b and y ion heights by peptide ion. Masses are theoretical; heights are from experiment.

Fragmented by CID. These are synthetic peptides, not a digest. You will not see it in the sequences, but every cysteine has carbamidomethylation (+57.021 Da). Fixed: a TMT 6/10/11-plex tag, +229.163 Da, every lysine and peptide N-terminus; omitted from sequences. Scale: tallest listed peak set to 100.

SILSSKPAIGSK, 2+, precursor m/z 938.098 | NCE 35
1558.993 <4> = y11
1499.920 <6> = b11
1445.909 <13> = y10
1412.888 <4> = b10
1355.866 <14> = b9
1332.825 <24> = y9
1245.793 <18> = y8
1242.782 <13> = b8
1171.745 <1> = b7
1158.761 <16> = y7
1074.692 <55> = b6
801.503 <100> = y6
780.000 <16> = y11++
750.464 <8> = b11++
723.458 <12> = y10++
717.434 <6> = b5
706.948 <2> = b10++
704.450 <3> = y5
678.437 <13> = b9++
666.916 <13> = y9++
633.413 <13> = y4
630.402 <7> = b4
623.400 <3> = y8++
621.895 <9> = b8++
586.376 <5> = b7++
579.884 <5> = y7++
543.370 <14> = b3
520.329 <28> = y3
463.308 <4> = y2
430.286 <12> = b2
376.276 <22> = y1
317.202 <11> = b1

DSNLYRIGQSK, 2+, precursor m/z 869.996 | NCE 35
1394.795 <4> = y10
1363.717 <2> = b10
1307.763 <1> = y9
1276.685 <1> = b9
1193.720 <1> = y8
1091.605 <1> = b7
1080.636 <3> = y7
978.521 <3> = b6
917.573 <2> = y6
822.419 <5> = b5
761.472 <7> = y5
697.901 <100> = y10++
682.362 <3> = b10++
659.356 <3> = b4
654.385 <1> = y9++
648.388 <6> = y4
597.364 <1> = y8++
591.366 <1> = y3
546.272 <2> = b3
463.308 <2> = y2
376.276 <4> = y1
345.197 <3> = b1

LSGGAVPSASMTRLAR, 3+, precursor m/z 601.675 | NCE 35
1089.583 <9> = y10
1056.589 <2> = b10
992.531 <2> = y9
905.499 <2> = y8
898.520 <3> = b8
834.461 <3> = y7
814.953 <93> = b15++
811.488 <3> = b7
779.435 <17> = b14++
747.429 <4> = y6
730.886 <100> = y15++
722.893 <18> = b13++
714.435 <88> = b6
687.370 <30> = y14++
658.859 <6> = y13++
630.348 <3> = y12++
616.389 <26> = y5
615.366 <79> = b5
594.830 <4> = y11++
545.295 <43> = y10++
544.329 <20> = b4
515.341 <11> = y4
496.769 <3> = y9++
487.308 <7> = b3
453.253 <6> = y8++
430.286 <7> = b2
417.734 <2> = y7++
374.218 <3> = y6++
359.240 <7> = y3
343.254 <18> = b1
258.174 <1> = y4++
246.156 <2> = y2
175.119 <7> = y1

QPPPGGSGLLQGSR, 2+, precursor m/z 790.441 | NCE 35
1222.654 <100> = y13
1133.652 <2> = b10
1125.601 <9> = y12
1028.548 <13> = y11
1020.568 <2> = b9
931.496 <2> = y10
907.484 <2> = b8
874.474 <1> = y9
817.453 <1> = y8
763.430 <1> = b6
730.421 <1> = y7
673.399 <1> = y6
611.831 <47> = y13++
563.304 <26> = y12++
560.315 <2> = y5
514.778 <11> = y11++
455.282 <3> = b2
447.231 <1> = y4
358.229 <39> = b1

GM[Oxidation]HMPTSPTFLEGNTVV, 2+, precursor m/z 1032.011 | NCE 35
1631.776 <2> = b13
1574.754 <15> = b12
1492.735 <5> = y14
1445.712 <30> = b11
1361.695 <43> = y13
1332.628 <20> = b10
1185.559 <8> = b9
1163.594 <5> = y11
1076.562 <12> = y10
987.459 <35> = b7
973.471 <75> = b16++
923.937 <80> = b15++
900.427 <25> = b6
878.462 <5> = y8
873.413 <62> = b14++
816.392 <27> = b13++
787.881 <90> = b12++
731.393 <5> = y7
723.360 <38> = b11++
702.326 <100> = b4
666.818 <20> = b10++
618.309 <2> = y6
593.283 <5> = b9++
571.286 <22> = b3
434.227 <2> = b2

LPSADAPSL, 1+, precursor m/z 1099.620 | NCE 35
968.525 <7> = b8
881.493 <3> = b7
784.440 <55> = b6
757.373 <28> = y8
713.403 <100> = b5
598.376 <5> = b4
527.339 <3> = b3
343.254 <9> = b1

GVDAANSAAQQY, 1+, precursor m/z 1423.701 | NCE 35
1242.628 <100> = b11
1114.569 <92> = b10
986.510 <75> = b9
923.422 <3> = y9
915.473 <54> = b8
852.385 <1> = y8
844.436 <36> = b7
757.404 <35> = b6
643.361 <23> = b5
572.324 <18> = b4
501.287 <59> = b3

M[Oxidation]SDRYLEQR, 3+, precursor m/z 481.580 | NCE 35
708.367 <10> = y5
634.811 <20> = b8++
579.265 <20> = b3
570.781 <60> = b7++
464.238 <20> = b2
432.738 <100> = y6++
303.178 <30> = y2

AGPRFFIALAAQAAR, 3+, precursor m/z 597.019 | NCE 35
1344.799 <3> = b11
1273.762 <2> = b10
1202.725 <4> = b9
1178.668 <14> = y11
1089.641 <8> = b8
1031.600 <7> = y10
1018.604 <3> = b7
905.519 <2> = b6
884.531 <16> = y9
807.970 <42> = b14++
772.451 <84> = b13++
771.447 <53> = y8
758.451 <4> = b5
744.925 <25> = y14++
736.932 <100> = b12++
716.415 <8> = y13++
700.410 <38> = y7
672.903 <33> = b11++
667.888 <2> = y12++
637.385 <59> = b10++
611.383 <1> = b4
601.866 <38> = b9++
587.326 <64> = y6
545.324 <42> = b8++
516.289 <41> = y5
509.805 <27> = b7++
455.282 <2> = b3
453.263 <21> = b6++
445.252 <20> = y4
379.729 <6> = b5++
358.229 <11> = b2
350.709 <2> = y7++
317.193 <6> = y3
306.195 <28> = b4++
301.207 <6> = b1
246.156 <1> = y2
223.130 <1> = y4++
175.119 <7> = y1

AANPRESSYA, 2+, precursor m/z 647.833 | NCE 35
1042.548 <3> = b8
994.459 <28> = y9
955.516 <4> = b7
923.422 <15> = y8
809.379 <37> = y7
739.441 <4> = b5
712.326 <1> = y6
603.309 <100> = b9++
583.340 <4> = b4
556.225 <5> = y5
521.778 <24> = b8++
497.733 <2> = y9++
486.287 <69> = b3
478.262 <12> = b7++
434.746 <23> = b6++
427.182 <7> = y4
405.193 <4> = y7++
372.244 <19> = b2
370.224 <26> = b5++
356.667 <1> = y6++
340.150 <2> = y3
301.207 <20> = b1
253.118 <7> = y2

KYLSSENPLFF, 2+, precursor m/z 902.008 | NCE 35
1490.862 <2> = b9
1280.725 <26> = b7
1166.682 <8> = b6
1037.640 <2> = b5
950.608 <3> = b4
863.576 <5> = b3
853.409 <1> = y7
819.469 <60> = b10++
750.491 <2> = b2
745.935 <100> = b9++
689.393 <58> = b8++
640.866 <72> = b7++
637.334 <2> = y5
587.428 <2> = b1
583.845 <8> = b6++
523.292 <8> = y4
519.323 <2> = b5++
313.155 <3> = y2

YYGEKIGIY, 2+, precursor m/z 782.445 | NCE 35
1269.724 <1> = b7
1171.656 <23> = y8
1099.619 <2> = b5
1008.593 <16> = y7
951.571 <2> = y6
822.529 <16> = y5
742.361 <18> = b4
691.908 <71> = b8++
635.366 <100> = b7++
613.318 <7> = b3
606.855 <41> = b6++
556.297 <8> = b2
550.313 <37> = b5++
504.800 <5> = y7++
393.234 <14> = b1